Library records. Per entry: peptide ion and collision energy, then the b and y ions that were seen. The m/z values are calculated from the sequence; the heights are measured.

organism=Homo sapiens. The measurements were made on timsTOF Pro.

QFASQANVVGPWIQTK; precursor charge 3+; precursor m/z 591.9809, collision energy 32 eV
276.134 54 b2+
347.171 54 b3+
376.219 39 y3+
386.721 75 y6++
434.203 26 b4+
489.303 43 y4+
562.262 55 b5+
633.299 58 b6+
675.382 35 y5+
747.342 10 b7+
772.435 18 y6+
829.457 100 y7+
846.410 27 b8+
928.525 30 y8+
1002.500 24 b10+
1141.636 53 y10+

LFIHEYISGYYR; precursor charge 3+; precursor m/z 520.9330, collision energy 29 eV
501.246 59 y3+
511.303 66 b4+
558.267 100 y4+
594.278 65 y9++
640.345 25 b5+
645.299 100 y5+
724.354 40 y11++
758.383 34 y6+
803.409 26 b6+
921.446 50 y7+
1003.525 78 b8+
1050.489 30 y8+
1187.548 56 y9+

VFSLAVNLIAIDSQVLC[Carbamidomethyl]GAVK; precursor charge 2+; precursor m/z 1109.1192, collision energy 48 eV
334.176 22 b3+
374.240 32 y4+
518.297 39 b5+
534.270 29 y5+
617.366 39 b6+
647.354 45 y6+
731.409 55 b7+
746.423 33 y7+
844.493 100 b8+
874.482 55 y8+
957.577 38 b9+
961.514 22 y9+
1028.614 10 b10+
1076.541 15 y10+
1141.698 32 b11+
1189.625 14 y11+
1260.662 69 y12+
1373.746 9 y13+
1486.830 33 y14+
1600.873 27 y15+

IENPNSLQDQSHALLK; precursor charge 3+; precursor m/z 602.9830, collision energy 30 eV
357.177 58 b3+
444.318 6 y4+
576.822 49 y10++
581.377 32 y5+
620.338 51 y11++
655.305 54 b6+
725.886 72 y13++
782.908 100 y14++
911.495 21 y8+
1039.553 59 y9+
1152.637 26 y10+
1450.765 35 y13+

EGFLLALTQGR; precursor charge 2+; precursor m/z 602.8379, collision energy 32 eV
334.140 84 b3+
360.199 20 y3+
447.224 28 b4+
461.247 50 y4+
560.308 9 b5+
574.331 17 y5+
631.345 14 b6+
645.368 100 y6+
758.452 98 y7+
871.536 42 y8+
1075.626 18 y10+

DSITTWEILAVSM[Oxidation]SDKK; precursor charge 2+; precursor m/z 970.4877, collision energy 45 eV
275.208 53 y2+
518.246 78 b5+
711.334 99 y6+
810.403 100 y7+
833.368 65 b7+
881.440 61 y8+
946.452 57 b8+
994.524 83 y9+
1130.573 98 b10+
1236.650 23 y11+

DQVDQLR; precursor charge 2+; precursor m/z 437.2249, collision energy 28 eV
288.203 16 y2+
343.161 86 b3+
416.262 44 y3+
531.289 80 y4+
630.357 100 y5+

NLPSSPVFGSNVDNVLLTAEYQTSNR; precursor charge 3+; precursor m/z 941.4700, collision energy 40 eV
376.194 55 y3+
477.242 54 y4+
499.251 36 b5+
605.300 84 y5+
695.372 41 b7+
697.867 77 y12++
754.889 56 y13++
768.363 40 y6+
842.441 41 b8+
861.936 6 y15++
897.406 100 y7+
899.462 26 b9+
918.958 34 y16++
968.443 58 y8+
990.985 45 y18++
1069.491 23 y9+
1182.575 26 y10+
1199.605 29 b12+
1295.659 31 y11+
1298.138 50 y24++
1428.675 65 b14+
1508.770 13 y13+